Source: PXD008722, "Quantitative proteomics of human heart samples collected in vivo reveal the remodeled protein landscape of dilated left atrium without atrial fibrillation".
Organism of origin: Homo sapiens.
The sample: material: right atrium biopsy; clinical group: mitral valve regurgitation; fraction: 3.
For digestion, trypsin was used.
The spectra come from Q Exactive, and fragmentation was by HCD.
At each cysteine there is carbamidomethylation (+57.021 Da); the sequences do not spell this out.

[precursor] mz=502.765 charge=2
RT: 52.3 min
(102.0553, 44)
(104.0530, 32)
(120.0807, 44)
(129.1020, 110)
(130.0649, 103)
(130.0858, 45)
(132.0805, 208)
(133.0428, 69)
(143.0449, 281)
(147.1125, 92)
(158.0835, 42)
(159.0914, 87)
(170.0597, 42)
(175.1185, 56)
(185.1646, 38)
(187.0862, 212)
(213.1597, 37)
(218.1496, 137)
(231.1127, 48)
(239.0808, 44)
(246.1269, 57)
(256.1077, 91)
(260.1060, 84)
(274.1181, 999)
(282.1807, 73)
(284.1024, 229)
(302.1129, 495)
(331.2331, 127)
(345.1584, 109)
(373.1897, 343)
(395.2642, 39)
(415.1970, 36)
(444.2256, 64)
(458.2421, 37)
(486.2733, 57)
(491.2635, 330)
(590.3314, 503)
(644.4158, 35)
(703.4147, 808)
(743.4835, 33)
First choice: DWLVCLAK 99%
Modified residues: only the fixed ones
Chemical formula: C46H73N11O12S
Bond coverage: 6 of 7
Protein: tRNA (adenine(58)-N(1))-methyltransferase, mitochondrial (TRMT61B, Q9BVS5)
Organism: Homo sapiens
Precursor neutral mass: 1003.515 Da
Residues whose order the peaks leave open: D1-W2
Peak labels: 147.1125 = y1, 218.1496 = y2, 331.2331 = y3, 491.2635 = y4, 590.3314 = y5, 703.4147 = y6, 302.1129 = b2, 415.1970 = b3, 129.1020 = y1-H2O, 130.0858 = y1-NH3, 284.1024 = b2-H2O, 274.1181 = a2, 185.1646 = int(LV-CO), 213.1597 = int(LV), 260.1060 = int(VC), 345.1584 = int(CLA), 373.1897 = int(LVC), 444.2256 = int(VCLA), 486.2733 = int(LVCL), 133.0428 = imm C(cam), 159.0914 = imm W